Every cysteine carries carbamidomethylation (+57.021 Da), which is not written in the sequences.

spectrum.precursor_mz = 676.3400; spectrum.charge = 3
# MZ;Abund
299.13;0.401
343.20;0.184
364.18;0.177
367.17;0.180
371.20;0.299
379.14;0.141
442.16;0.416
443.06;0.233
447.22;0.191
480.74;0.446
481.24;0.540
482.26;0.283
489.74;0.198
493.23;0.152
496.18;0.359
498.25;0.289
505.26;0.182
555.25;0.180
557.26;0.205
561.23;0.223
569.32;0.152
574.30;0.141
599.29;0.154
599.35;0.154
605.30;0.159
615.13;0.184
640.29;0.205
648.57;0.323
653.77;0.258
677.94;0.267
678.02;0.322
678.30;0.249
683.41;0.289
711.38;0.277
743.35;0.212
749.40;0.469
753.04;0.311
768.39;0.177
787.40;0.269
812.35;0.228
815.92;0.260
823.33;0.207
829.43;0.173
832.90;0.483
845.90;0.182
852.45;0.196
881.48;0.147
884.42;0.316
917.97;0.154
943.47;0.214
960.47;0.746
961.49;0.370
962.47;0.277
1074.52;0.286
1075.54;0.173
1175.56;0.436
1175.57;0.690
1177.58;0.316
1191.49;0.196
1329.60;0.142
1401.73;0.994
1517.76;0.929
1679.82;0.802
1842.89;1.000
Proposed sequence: ALYYDLITNPDIHSTYK
Estimated probability: 0.90
Modified residues: none | Formula: C94H139N21O29 | Explained intensity: 33% | Bond coverage: 7 of 16 | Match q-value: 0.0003 | From protein: Pigment epithelium-derived factor (Serpinf1, P97298) | Location: 106-122 | Precursor neutral mass: 2025.998 Da
Fragment matches: 498.25 y4 | 960.47 y8 | 480.74 y8^2+ | 1074.52 y9 | 1175.57 y10 | 1401.73 y12 | 1679.82 y14 | 1842.89 y15 | 852.45 b7 | 442.16 YYD internal | 505.26 YDLI internal | 481.24 y8^2+ 13C

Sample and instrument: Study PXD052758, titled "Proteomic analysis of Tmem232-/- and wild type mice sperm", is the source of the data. The sample originates from Mus musculus. Sample details: material: sperm from caudal epididymis; time: 8 weeks old; multiplexed genotypes: Tmem232 knockout and wild type. Protein digestion was performed with trypsin. The instrument used was timsTOF Pro. Where isotope peaks gave a fragment's charge, it was converted to its singly charged m/z.